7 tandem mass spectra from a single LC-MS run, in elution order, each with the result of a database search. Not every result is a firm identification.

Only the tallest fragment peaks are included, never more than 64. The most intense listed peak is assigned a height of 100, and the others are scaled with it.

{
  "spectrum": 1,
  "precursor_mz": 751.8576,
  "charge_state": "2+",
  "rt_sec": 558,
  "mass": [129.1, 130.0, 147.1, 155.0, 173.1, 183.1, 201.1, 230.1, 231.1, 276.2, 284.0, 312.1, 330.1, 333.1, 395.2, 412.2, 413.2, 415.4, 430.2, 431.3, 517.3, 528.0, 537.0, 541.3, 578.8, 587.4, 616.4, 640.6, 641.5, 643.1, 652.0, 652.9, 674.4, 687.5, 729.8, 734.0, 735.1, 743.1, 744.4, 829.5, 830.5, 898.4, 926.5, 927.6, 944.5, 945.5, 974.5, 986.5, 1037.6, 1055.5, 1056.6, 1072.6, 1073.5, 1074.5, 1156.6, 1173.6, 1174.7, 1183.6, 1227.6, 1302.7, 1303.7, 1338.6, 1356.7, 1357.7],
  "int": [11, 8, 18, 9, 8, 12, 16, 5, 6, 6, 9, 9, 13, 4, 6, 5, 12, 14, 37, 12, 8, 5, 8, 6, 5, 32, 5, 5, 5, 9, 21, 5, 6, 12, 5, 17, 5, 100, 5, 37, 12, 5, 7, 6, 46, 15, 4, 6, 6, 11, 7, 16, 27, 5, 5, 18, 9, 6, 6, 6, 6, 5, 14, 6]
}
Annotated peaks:
147.1 → y1
276.2 → y2
333.1 → y3
430.2 → y4
517.3 → y5
616.4 → y6
829.5 → y8
415.4 → y8^2
944.5 → y9
1072.6 → y10
537.0 → y10^2
1173.6 → y11
587.4 → y11^2
1302.7 → y12
652.0 → y12^2
687.5 → y13^2
201.1 → b2
330.1 → b3
431.3 → b4
674.4 → b6
986.5 → b9
1073.5 → b10
1227.6 → b12
1356.7 → b13
129.1 → y1-H2O
412.2 → y4-H2O
926.5 → y9-H2O
1156.6 → y11-NH3
183.1 → b2-H2O
312.1 → b3-H2O
413.2 → b4-H2O
541.3 → b5-H2O
1055.5 → b10-H2O
1338.6 → b13-H2O
173.1 → a2
743.1 → parent-H2O^2
830.5 → y8 isotope
945.5 → y9 isotope
1074.5 → b10 isotope
1174.7 → y11 isotope
1303.7 → y12 isotope
1357.7 → b13 isotope
Suggested sequence: EAETQDGRVSPGEK [99%]
Mods: none | Protein: Periaxin (Prx, O55103)

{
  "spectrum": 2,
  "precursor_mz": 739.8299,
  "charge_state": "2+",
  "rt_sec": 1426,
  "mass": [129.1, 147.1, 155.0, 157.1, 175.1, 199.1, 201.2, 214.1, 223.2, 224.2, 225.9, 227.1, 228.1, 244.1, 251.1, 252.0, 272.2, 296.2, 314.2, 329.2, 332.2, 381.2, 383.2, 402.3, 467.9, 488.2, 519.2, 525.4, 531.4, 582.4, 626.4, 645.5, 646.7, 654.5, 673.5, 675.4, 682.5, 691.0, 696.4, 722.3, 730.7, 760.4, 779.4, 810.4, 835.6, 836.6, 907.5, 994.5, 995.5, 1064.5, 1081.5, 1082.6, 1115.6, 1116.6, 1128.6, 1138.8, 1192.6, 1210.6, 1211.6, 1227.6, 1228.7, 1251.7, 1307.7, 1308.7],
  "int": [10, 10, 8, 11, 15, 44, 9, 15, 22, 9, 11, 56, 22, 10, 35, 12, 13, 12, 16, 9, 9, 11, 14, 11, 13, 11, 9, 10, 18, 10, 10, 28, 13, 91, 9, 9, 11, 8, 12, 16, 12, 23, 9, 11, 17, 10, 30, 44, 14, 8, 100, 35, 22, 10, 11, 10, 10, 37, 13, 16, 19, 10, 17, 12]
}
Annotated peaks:
175.1 → y1
402.3 → y3
531.4 → y4
760.4 → y6
907.5 → y7
994.5 → y8
1081.5 → y9
1210.6 → y10
1307.7 → y11
654.5 → y11^2
157.1 → y1-H2O
1064.5 → y9-NH3
155.0 → b2-NH3
251.1 → b3-H2O
381.2 → b4-NH3
995.5 → y8 isotope
1082.6 → y9 isotope
1211.6 → y10 isotope
1308.7 → y11 isotope
Suggested sequence: GNPESSFNDENLR [99%]
Mods: none

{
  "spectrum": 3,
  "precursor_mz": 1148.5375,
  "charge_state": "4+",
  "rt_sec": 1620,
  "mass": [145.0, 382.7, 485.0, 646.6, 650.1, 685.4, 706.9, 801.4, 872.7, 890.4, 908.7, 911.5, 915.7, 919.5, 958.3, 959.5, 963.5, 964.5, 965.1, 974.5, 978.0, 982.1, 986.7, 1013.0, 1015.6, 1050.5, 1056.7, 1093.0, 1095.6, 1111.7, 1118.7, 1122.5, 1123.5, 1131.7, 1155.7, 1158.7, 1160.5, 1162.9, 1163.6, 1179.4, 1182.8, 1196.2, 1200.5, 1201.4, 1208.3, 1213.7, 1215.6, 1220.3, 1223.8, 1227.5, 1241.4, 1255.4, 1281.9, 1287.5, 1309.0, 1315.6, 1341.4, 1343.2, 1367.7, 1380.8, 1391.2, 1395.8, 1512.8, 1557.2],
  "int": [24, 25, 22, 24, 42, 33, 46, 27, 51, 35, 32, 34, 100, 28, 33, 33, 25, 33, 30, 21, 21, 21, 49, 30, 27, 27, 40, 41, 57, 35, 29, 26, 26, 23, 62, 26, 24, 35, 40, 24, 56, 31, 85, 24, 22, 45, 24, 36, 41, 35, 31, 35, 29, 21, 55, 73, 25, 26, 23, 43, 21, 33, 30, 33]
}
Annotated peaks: -
Suggested sequence: no reliable match

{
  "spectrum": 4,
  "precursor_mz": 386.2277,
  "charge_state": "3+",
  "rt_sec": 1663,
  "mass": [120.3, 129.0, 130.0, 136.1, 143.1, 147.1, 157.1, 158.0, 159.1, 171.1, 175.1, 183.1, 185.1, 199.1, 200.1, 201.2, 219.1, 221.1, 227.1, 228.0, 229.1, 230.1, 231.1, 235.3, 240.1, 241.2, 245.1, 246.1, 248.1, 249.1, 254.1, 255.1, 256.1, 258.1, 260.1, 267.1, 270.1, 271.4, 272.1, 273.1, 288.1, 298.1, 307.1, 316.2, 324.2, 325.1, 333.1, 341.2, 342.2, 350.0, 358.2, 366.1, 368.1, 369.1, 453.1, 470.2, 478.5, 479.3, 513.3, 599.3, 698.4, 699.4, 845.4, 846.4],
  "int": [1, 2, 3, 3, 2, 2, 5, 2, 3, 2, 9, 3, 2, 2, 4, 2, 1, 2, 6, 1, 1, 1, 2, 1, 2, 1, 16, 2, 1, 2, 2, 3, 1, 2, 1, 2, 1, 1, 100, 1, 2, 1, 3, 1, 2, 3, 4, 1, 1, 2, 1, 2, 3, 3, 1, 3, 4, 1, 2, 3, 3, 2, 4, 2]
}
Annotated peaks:
175.1 → y1
272.1 → y2
157.1 → y1-H2O
255.1 → y2-NH3
183.1 → b2-H2O
Suggested sequence: LSLAQTGLTPR [55%]; or IALADNSLIAR [15%]
Different peptides fit this precursor.

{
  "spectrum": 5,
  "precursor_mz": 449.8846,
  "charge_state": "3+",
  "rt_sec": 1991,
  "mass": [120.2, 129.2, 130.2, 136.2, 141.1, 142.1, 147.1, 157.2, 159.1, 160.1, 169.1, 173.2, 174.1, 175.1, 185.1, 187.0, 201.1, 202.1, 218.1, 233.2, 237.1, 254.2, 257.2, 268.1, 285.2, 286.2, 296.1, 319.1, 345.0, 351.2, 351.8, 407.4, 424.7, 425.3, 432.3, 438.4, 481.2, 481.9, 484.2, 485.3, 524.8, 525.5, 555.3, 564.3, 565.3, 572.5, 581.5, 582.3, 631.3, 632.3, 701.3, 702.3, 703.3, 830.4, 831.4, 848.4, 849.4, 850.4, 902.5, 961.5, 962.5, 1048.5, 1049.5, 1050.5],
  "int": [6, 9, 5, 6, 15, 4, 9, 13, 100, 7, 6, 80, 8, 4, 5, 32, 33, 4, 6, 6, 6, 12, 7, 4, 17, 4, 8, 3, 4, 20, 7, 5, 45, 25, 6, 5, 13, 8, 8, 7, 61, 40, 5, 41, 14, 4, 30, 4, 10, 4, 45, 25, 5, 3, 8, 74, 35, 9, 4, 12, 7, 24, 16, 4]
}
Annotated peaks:
147.1 → y1
218.1 → y2
268.1 → y5^2
432.3 → y8^2
481.2 → y9^2
159.1 → b4^2
407.4 → b9^2
129.2 → y1-H2O
201.1 → y2-NH3
Suggested sequence: GGSDAPLKSDDSAK [30%]

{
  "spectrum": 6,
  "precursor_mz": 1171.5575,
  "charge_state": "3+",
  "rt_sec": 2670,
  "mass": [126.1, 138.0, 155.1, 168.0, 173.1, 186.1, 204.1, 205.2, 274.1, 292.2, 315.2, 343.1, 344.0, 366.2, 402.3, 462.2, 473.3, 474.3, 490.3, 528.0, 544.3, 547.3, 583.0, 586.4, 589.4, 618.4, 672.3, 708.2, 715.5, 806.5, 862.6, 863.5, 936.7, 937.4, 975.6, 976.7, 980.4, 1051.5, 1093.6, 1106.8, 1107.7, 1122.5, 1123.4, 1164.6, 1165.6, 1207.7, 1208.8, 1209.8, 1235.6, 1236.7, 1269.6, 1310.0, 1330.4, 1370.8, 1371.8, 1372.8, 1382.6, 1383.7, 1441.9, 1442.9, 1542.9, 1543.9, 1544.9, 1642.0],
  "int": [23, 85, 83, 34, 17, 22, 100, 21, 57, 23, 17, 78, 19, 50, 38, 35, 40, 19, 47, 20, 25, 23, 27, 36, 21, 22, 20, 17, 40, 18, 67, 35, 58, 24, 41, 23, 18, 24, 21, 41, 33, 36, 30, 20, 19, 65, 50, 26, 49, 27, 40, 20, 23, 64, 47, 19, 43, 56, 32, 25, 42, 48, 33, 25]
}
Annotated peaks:
402.3 → y3
473.3 → y4
586.4 → y5
715.5 → y6
862.6 → y7
975.6 → y8
1106.8 → y9
1207.7 → y10
1370.8 → y11
1441.9 → y12
1542.9 → y13
1642.0 → y14
806.5 → b7
1093.6 → b10
547.3 → b10^2
1164.6 → b11
583.0 → b11^2
1235.6 → b12
618.4 → b12^2
1382.6 → b13
936.7 → b17^2
1269.6 → b23^2
544.3 → a5
863.5 → y7 isotope
976.7 → y8 isotope
1107.7 → y9 isotope
1208.8 → y10 isotope
1236.7 → b12 isotope
1371.8 → y11 isotope
1442.9 → y12 isotope
1543.9 → y13 isotope
Suggested sequence: IPDDMSFSEAAAFPMNFVTAYTMLFEIANLR [99%]
Mods: none

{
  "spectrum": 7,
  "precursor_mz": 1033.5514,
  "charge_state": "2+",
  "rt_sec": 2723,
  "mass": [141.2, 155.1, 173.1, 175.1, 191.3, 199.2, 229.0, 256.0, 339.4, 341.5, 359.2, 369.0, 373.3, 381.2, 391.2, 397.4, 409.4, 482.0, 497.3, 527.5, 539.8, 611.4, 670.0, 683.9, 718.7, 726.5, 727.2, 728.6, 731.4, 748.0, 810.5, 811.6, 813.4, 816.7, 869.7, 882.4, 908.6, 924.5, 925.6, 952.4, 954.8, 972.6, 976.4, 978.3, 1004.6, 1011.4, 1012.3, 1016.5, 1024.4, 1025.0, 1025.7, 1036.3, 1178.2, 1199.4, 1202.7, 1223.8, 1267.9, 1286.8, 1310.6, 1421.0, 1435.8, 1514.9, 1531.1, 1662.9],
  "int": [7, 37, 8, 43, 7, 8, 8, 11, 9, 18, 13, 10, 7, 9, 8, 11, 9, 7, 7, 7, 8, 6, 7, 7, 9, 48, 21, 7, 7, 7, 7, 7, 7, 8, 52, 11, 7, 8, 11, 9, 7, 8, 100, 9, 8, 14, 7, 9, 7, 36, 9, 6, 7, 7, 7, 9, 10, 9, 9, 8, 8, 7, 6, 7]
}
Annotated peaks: -
Suggested sequence: unassigned

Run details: Biological source: Mus musculus. The study asks how the peripheral nerve myelin proteome changes with ageing in mice. Myelin fractions were isolated from pooled sciatic nerves of young (2-3 months) and old (18 months) mice, with three pools per age, and analysed by label-free proteomics. Digestion protease: trypsin. Measured on Orbitrap Fusion Lumos (HCD). Fragments were measured at unit resolution, so match them within 0.5 m/z.